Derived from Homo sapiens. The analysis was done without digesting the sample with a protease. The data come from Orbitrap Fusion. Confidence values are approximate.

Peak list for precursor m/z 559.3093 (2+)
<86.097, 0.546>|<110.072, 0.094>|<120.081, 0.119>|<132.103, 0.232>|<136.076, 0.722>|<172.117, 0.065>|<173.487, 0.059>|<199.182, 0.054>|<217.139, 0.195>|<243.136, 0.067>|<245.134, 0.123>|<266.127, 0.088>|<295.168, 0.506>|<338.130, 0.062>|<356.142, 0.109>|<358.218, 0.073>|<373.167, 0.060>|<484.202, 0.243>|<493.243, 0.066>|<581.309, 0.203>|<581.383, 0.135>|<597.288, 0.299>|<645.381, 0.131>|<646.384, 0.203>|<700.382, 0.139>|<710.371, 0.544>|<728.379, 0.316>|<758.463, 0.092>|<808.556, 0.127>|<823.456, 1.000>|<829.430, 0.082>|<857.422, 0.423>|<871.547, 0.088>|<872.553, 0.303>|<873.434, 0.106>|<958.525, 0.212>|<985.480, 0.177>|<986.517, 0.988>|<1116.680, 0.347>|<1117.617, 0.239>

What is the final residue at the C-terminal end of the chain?
L/I, leucine or isoleucine.

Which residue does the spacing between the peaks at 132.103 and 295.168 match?
The spacing comes out at 163.065. That corresponds to tyrosine (Y), residue mass 163.063.

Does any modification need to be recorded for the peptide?
Nope.

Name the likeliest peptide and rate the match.
SMHQILLYL
Assignment confidence: secure

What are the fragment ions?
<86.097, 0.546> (Imm-L/I)|<110.072, 0.094> (Imm-H)|<120.081, 0.119> (unknown)|<132.103, 0.232> (y(1))|<136.076, 0.722> (Imm-Y)|<172.117, 0.065> (unknown)|<173.487, 0.059> (unknown)|<199.182, 0.054> (unknown)|<217.139, 0.195> (unknown)|<243.136, 0.067> (unknown)|<245.134, 0.123> (unknown)|<266.127, 0.088> (internal HQ)|<295.168, 0.506> (y(2))|<338.130, 0.062> (b(3)-H2O)|<356.142, 0.109> (b(3))|<358.218, 0.073> (unknown)|<373.167, 0.060> (unknown)|<484.202, 0.243> (b(4))|<493.243, 0.066> (unknown)|<581.309, 0.203> (unknown)|<581.383, 0.135> (unknown)|<597.288, 0.299> (b(5))|<645.381, 0.131> (unknown)|<646.384, 0.203> (unknown)|<700.382, 0.139> (unknown)|<710.371, 0.544> (b(6))|<728.379, 0.316> (unknown)|<758.463, 0.092> (unknown)|<808.556, 0.127> (unknown)|<823.456, 1.000> (b(7))|<829.430, 0.082> (unknown)|<857.422, 0.423> (unknown)|<871.547, 0.088> (unknown)|<872.553, 0.303> (unknown)|<873.434, 0.106> (unknown)|<958.525, 0.212> (a(8))|<985.480, 0.177> (unknown)|<986.517, 0.988> (b(8))|<1116.680, 0.347> (unknown)|<1117.617, 0.239> (p)